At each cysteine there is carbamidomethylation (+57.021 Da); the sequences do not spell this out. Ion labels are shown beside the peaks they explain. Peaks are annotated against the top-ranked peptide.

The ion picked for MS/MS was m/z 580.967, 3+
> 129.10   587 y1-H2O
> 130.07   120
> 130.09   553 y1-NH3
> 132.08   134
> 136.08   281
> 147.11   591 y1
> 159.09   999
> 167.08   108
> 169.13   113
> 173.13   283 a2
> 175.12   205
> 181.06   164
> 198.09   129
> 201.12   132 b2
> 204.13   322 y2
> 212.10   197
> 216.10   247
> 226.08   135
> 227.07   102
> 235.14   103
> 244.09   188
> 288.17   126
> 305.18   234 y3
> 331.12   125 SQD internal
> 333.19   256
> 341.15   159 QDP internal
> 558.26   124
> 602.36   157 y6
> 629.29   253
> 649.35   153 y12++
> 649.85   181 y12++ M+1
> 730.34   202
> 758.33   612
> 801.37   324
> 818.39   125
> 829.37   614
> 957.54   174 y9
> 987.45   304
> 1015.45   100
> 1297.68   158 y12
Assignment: LSQDPNEAQRPSLTGK, probability 90%
Backbone bonds with an ion: 7 of 15
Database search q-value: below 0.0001
Organism: Proteus mirabilis
Precursor neutral mass: 1739.879 Da
Order taken from the database: L1-S2, Q3-D4, P5-E7, A8-R10, P11-L13
Likely interfering peptide: RDEVEEAWK [z=2] - 333.19 (y2), 629.29 (b5), 758.33 (b6), 829.37 (b7), 1015.45 (b8)

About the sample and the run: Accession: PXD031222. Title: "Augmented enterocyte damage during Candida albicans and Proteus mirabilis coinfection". Species listed for the study: Candida albicans and Proteus mirabilis HI4320. Protease for the digest: trypsin. Instrument = Q Exactive HF.